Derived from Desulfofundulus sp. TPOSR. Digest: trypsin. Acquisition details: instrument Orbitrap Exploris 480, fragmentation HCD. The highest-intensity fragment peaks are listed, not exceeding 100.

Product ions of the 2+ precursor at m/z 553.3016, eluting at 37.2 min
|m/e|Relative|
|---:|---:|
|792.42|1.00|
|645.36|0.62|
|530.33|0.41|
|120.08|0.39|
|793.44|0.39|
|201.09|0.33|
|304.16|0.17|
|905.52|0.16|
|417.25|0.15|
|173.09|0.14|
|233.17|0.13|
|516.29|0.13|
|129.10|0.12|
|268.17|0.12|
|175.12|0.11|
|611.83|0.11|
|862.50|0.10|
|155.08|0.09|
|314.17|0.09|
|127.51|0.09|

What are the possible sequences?
EAIFDLIER (confidence 99%)

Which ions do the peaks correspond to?
y6 792.42, y5 645.36, y4 530.33, Imm-F 120.08, b2 201.09, y2 304.16, y7 905.52, y3 417.25, a2 173.09, y1 175.12, b3 314.17

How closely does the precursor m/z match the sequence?
Using the theoretical m/z of 553.2980, one obtains an error of +6.4 ppm.

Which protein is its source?
Mycofactocin maturase MftC (SAMN02745219_03069, A0A1M6L758, Desulfofundulus thermosubterraneus), residues 192 to 200.

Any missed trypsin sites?
There are none.